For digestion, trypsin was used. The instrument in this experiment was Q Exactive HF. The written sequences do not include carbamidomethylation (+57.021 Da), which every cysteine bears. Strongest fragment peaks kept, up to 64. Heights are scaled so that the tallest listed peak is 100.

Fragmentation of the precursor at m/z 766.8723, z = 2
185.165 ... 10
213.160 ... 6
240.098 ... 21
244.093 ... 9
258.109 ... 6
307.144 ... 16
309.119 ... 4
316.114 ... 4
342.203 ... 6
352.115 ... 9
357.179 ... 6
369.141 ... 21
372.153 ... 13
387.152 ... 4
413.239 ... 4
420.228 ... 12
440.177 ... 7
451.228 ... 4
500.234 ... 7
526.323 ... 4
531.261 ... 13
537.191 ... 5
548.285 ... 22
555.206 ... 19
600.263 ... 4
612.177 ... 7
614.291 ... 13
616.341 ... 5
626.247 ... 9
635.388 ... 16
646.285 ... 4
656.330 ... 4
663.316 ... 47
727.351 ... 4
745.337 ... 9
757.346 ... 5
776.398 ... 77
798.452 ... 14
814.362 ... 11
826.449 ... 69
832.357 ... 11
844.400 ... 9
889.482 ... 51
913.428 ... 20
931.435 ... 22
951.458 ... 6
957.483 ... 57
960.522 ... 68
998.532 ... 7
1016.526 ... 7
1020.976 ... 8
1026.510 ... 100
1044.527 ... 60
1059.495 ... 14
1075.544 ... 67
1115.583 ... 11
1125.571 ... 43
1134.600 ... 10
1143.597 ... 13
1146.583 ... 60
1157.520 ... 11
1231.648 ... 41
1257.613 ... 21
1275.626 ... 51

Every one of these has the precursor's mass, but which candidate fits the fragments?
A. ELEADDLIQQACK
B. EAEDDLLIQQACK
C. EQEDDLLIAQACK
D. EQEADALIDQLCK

EQEADALIDQLCK, labeled D. Match counts for b and y ions: 1 for A, 1 for B, 5 for C and 13 for D.

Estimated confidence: very strong, 99%
Annotation:
ion	m/z
y6	776.398
y8	960.522
y9	1075.544
y10	1146.583
y7	889.482
y11	1275.626
y5	663.316
y4	548.285
y11-H2O	1257.613
b3-H2O	369.141
b2-H2O	240.098
b5-H2O	555.206
y2	307.144
y4-NH3	531.261
y3	420.228
int DQ	244.093
b6-H2O	626.247
b4-H2O	440.177
int IDQ	357.179
b2	258.109
b7	757.346
b3	387.152
int EAD	316.114
int DALI	413.239
y5-NH3	646.285
Likely also present: LVELAHYMSVQDGA, 2+, precursor 766.88. Ions: b2 213.160, b3 342.203, b5 526.323, b7 826.449, b8 957.483, b9 1044.527, b10 1143.597